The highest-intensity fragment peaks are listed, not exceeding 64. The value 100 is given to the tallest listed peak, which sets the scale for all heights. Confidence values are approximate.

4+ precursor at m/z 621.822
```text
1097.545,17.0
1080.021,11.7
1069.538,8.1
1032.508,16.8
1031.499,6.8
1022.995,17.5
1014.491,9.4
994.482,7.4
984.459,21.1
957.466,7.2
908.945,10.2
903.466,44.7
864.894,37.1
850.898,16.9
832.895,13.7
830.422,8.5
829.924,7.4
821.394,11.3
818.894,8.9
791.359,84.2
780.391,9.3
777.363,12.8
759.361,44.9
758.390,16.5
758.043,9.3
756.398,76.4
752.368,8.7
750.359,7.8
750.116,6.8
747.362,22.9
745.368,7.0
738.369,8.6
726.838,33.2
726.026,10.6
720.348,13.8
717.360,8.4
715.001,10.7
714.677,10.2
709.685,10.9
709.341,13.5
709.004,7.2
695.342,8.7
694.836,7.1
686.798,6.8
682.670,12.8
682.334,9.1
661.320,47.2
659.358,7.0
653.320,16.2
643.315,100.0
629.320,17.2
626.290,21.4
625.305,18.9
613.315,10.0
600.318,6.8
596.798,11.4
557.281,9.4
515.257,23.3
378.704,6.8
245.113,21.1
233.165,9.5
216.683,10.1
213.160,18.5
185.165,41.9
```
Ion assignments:
m/z 1031.50: y10+
m/z 780.39: y14++
m/z 829.92: y15++
m/z 908.95: y17++
m/z 994.48: y19++
m/z 1023.00: y20++
m/z 682.33: y20+++
m/z 1080.02: y21++
m/z 720.35: y21+++
m/z 758.04: y22+++
m/z 213.16: b2+
m/z 957.47: y18-NH3++
m/z 185.17: a2+
m/z 682.67: y20+++ 13C
m/z 830.42: y15++ 13C
Possible peptides:
* LVINGGNGTVEDRKPSELNGEASK 90%
Intensity explained: 17% | Backbone bonds with an ion: 8 of 23 | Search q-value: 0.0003 | From protein: CD44 antigen (Cd44, P15379) | Taxon: Mus musculus | Measured neutral mass: 2483.259 Da

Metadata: The sample originates from Mus musculus. Recorded for this sample: strain: NRAS-mutated mouse melanoma cells; material: cultured melanoma cells; medium: HAM F-12 with 10% fetal bovine serum; extract: anti-ARAF immunoprecipitation, on-bead tryptic digest. For digestion, trypsin was used. Recorded with HCD fragmentation (instrument: Q Exactive HF-X).